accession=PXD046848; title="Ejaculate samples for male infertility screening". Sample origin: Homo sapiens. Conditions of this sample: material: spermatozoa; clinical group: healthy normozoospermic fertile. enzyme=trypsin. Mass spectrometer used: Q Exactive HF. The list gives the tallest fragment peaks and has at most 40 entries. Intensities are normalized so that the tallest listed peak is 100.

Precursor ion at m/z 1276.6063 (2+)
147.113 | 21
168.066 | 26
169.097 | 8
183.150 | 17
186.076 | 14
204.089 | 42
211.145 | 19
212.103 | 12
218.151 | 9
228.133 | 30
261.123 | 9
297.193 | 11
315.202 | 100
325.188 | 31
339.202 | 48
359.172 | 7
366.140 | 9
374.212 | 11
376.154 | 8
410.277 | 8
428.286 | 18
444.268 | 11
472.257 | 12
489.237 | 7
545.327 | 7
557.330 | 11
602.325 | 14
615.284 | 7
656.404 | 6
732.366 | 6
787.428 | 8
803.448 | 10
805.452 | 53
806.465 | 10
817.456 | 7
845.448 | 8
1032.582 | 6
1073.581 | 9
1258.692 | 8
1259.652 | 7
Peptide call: INPLQM[Oxidation]EEEEFM[Oxidation]EIMVEIPAK - about even, 45%; alternatively INPLQMEEEEFM[Oxidation]EIM[Oxidation]VEIPAK - less likely, 25%; alternatively INPLQM[Oxidation]EEEEFMEIM[Oxidation]VEIPAK - less likely, 20%
Precursor neutral mass: 2551.198 Da
Matched peaks for the leading candidate:
147.113 | 21 [y1+]
168.066 | 26 [?]
169.097 | 8 [?]
183.150 | 17 [?]
186.076 | 14 [?]
204.089 | 42 [?]
211.145 | 19 [?]
212.103 | 12 [?]
218.151 | 9 [y2+]
228.133 | 30 [b2+]
261.123 | 9 [?]
297.193 | 11 [a3+]
315.202 | 100 [y3+]
325.188 | 31 [b3+]
339.202 | 48 [internal-PLQ]
359.172 | 7 [?]
366.140 | 9 [?]
374.212 | 11 [?]
376.154 | 8 [?]
410.277 | 8 [y4-H2O+]
428.286 | 18 [y4+]
444.268 | 11 [?]
472.257 | 12 [?]
489.237 | 7 [?]
545.327 | 7 [?]
557.330 | 11 [y5+]
602.325 | 14 [?]
615.284 | 7 [internal-PLQM[Oxidation]E]
656.404 | 6 [y6+]
732.366 | 6 [?]
787.428 | 8 [y7+]
803.448 | 10 [?]
805.452 | 53 [?]
806.465 | 10 [?]
817.456 | 7 [?]
845.448 | 8 [?]
1032.582 | 6 [?]
1073.581 | 9 [?]
1258.692 | 8 [?]
1259.652 | 7 [?]